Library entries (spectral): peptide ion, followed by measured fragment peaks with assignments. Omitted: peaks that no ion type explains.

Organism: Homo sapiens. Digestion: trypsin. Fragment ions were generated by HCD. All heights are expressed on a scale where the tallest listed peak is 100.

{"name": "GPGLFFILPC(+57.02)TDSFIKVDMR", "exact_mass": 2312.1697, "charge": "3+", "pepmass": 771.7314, "mz_values": [120.081,127.087,133.043,143.118,155.082,171.113,175.120,183.150,199.181,211.144,212.103,227.176,230.097,233.165,258.090,261.160,267.150,268.165,295.145,297.193,306.160,325.187,408.230,474.167,520.256,648.351,734.850,735.352,761.438,791.387,995.536,1110.567,1211.606,1468.698], "intensity_values": [100,29,6,10,32,8,24,15,16,8,66,11,10,27,18,19,19,9,42,47,94,10,12,13,7,17,22,23,11,6,14,9,14,21], "annotation": ["imm F","a2","imm C(cam)","internal GL-CO","b2","internal GL","y1","internal LP-CO","internal IL-CO","internal LP","b3","internal IL","internal PC(+57.02)-CO","internal LF-CO","internal PC(+57.02)","internal LF","internal FF-CO","internal PGL","internal FF","a4","y2","b4","internal LFF","internal PC(+57.02)TD","y4","y5","y12²⁺","y12²⁺ 13C","y6","y13²⁺","y8","y9","y10","y12"]}
Assignment confidence: almost certain